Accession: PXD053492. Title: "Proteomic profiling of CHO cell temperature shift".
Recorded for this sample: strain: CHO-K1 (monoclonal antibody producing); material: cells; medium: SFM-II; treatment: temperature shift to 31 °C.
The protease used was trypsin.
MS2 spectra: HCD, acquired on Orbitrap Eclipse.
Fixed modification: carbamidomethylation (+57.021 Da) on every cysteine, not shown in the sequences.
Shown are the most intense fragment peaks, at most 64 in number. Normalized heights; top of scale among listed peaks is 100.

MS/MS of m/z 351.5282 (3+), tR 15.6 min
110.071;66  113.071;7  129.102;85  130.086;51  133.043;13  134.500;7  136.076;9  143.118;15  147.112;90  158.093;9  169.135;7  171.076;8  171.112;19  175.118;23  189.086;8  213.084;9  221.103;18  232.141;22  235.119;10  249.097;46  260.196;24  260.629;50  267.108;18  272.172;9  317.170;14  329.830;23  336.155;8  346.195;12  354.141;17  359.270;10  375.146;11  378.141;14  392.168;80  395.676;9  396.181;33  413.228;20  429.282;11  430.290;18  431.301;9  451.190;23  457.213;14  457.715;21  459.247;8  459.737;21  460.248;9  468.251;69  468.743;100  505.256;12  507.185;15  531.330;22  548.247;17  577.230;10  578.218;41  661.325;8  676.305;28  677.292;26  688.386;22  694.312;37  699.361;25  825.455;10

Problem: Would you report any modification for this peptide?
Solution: The answer is no.

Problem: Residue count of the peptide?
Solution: Residues: 9.

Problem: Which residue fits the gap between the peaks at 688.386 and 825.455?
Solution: Here the gap is 137.069, a match for histidine (H) with its residue mass of 137.059.

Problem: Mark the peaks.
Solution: 110.071 = immonium H | 129.102 = y1-H2O+ | 130.086 = y1-NH3+ | 147.112 = y1+ | 260.196 = y2+ | 359.270 = y3+ | 413.228 = y7++ | 468.251 = y8-H2O++ | 468.743 = y8-NH3++ | 676.305 = b6-H2O+ | 677.292 = b6-NH3+ | 688.386 = y6+ | 694.312 = b6+ | 825.455 = y7+

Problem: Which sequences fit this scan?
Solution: VQHEEAVIK
Probability correct: 0.99
Probably mixed in: SEHPPLCGR (3+), giving 175.118 = y1+ | 232.141 = y2+ | 354.141 = b3+ | 392.168 = y3+ | 451.190 = b4+ | 505.256 = y4+ | 548.247 = b5+ | 661.325 = b6+ | 699.361 = y6+